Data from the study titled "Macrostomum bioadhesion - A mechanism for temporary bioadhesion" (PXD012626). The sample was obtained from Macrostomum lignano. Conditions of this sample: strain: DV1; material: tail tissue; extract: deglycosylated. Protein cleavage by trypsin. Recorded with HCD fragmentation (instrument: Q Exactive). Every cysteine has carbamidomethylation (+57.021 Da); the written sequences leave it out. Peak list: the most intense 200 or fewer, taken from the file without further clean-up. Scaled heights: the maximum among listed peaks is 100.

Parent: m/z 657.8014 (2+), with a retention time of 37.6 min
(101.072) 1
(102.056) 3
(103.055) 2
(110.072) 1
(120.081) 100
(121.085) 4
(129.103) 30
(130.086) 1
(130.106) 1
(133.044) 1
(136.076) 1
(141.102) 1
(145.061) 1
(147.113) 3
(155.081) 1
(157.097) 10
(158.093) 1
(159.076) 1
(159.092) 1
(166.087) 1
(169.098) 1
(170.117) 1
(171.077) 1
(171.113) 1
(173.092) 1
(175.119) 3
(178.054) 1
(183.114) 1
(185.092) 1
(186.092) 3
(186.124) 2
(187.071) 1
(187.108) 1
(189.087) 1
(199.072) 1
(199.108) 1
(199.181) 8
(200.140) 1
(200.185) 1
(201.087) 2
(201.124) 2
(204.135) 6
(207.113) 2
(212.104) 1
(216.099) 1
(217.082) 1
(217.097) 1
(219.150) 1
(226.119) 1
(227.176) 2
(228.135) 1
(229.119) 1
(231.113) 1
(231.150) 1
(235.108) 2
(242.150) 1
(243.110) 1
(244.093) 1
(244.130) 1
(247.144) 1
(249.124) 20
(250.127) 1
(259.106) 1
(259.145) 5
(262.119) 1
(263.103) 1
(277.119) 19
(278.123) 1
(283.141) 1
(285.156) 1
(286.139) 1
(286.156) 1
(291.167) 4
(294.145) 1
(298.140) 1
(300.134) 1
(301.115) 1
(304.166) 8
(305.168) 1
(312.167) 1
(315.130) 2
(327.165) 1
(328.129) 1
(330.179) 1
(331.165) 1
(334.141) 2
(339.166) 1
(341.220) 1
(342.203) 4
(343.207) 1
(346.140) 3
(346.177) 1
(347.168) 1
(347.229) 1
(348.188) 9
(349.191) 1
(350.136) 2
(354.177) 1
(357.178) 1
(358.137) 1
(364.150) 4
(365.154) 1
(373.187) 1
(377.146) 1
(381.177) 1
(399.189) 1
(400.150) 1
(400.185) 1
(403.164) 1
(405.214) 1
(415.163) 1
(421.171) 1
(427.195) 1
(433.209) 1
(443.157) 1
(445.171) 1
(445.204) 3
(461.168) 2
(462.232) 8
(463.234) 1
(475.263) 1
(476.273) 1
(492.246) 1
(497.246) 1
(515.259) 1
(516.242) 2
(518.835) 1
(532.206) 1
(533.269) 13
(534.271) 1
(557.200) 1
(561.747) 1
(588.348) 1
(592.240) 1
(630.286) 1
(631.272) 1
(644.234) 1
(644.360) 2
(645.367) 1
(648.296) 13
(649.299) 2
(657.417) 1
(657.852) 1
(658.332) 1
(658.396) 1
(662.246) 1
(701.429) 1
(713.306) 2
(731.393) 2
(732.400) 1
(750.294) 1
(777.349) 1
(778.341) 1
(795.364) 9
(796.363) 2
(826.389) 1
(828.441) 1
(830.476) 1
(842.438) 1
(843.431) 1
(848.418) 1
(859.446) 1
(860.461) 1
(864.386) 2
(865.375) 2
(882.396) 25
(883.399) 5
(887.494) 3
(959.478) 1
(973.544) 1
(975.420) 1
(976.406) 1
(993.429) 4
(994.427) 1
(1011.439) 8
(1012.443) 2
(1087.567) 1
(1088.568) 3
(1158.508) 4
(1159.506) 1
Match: GVFESFDANGSGK (prob. 99%)
PTMs: none; Share of listed intensity explained: 78%
Marked peaks:
147.11  y1
204.14  y2
291.17  y3
348.19  y4
462.23  y5
533.27  y6
648.30  y7
795.36  y8
882.40  y9
1011.44  y10
1158.51  y11
157.10  b2
304.17  b3
433.21  b4
130.09  y1-NH3
186.12  y2-H2O
187.11  y2-NH3
330.18  y4-H2O
331.17  y4-NH3
445.20  y5-NH3
515.26  y6-H2O
516.24  y6-NH3
630.29  y7-H2O
631.27  y7-NH3
777.35  y8-H2O
778.34  y8-NH3
864.39  y9-H2O
865.38  y9-NH3
993.43  y10-H2O
286.16  b3-H2O
129.10  a2
405.21  a4
145.06  int(GS)
159.08  int(DA-CO)
187.07  int(DA)
189.09  int(ES-CO)
199.07  int(ES-H2O)
207.11  int(SF-CO)
217.08  int(ES)
217.10  int(SF-H2O)
219.15  int(VF-CO)
235.11  int(SF)
243.11  int(ANG)
247.14  int(VF)
249.12  int(FE-CO)
259.11  int(NGS)
263.10  int(FD)
277.12  int(FE)
301.12  int(DAN)
334.14  int(FDA)
346.14  int(FES-H2O)
350.14  int(SFD)
358.14  int(DANG)
364.15  int(FES)
421.17  int(SFDA)
102.06  imm E
120.08  imm F
121.09  imm F iso1
130.11  a2 iso1
250.13  int(FE-CO) iso1
278.12  int(FE) iso1
305.17  b3 iso1
349.19  y4 iso1
365.15  int(FES) iso1
463.23  y5 iso1
534.27  y6 iso1
649.30  y7 iso1
796.36  y8 iso1
883.40  y9 iso1
994.43  y10-H2O iso1
1012.44  y10 iso1
1159.51  y11 iso1
Another precursor seems to contribute: LIDLQSPAETVK, charge 2, m/z 657.37; its peaks: b2 227.18, b3 342.20, y3 347.23, y4 476.27, y6 644.36, y7 731.39, y10 1087.57